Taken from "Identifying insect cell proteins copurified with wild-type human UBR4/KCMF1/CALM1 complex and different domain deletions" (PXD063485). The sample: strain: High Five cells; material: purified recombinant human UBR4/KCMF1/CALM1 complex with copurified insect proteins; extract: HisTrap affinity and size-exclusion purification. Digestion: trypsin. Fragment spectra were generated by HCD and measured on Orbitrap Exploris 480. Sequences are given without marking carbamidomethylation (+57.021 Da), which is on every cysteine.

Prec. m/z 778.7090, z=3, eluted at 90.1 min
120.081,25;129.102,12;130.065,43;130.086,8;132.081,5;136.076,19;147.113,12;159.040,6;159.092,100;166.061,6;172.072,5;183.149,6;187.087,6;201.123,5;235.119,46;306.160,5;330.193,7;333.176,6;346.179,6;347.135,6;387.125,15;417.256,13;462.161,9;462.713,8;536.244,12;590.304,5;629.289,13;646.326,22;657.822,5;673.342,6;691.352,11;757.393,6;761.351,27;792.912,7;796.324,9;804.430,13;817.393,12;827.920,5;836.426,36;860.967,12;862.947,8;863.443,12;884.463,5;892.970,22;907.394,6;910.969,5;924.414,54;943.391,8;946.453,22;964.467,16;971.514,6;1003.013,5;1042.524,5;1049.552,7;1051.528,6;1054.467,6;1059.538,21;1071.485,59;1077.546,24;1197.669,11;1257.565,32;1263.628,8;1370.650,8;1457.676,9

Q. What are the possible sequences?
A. HPLQNTWSLWFYDNDRNK - 99%

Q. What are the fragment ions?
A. 147.113: y1 +K | 417.256: y3 +RN | 646.326: y5 +ND | 761.351: y6 +D | 924.414: y7 +Y | 462.713: y7²⁺ | 1071.485: y8 +F | 536.244: y8²⁺ | 1257.565: y9 +W | 629.289: y9²⁺ | 1370.650: y10 +L | 1457.676: y11 +S | 235.119: b2 +HP | 590.304: b5 +LQN | 691.352: b6 +T | 346.179: b6²⁺ | 964.467: b8 +WS | 1077.546: b9 +L | 1263.628: b10 +W | 129.102: y1-H2O | 130.086: y1-NH3 | 907.394: y7-NH3 | 1054.467: y8-NH3 | 330.193: b3-H2O | 673.342: b6-H2O | 946.453: b8-H2O | 1059.538: b9-H2O | 1049.552: a9 | 201.123: internal-SL | 120.081: imm(F) | 136.076: imm(Y) | 159.092: imm(W)

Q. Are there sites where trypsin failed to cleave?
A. The count is 1, after R16.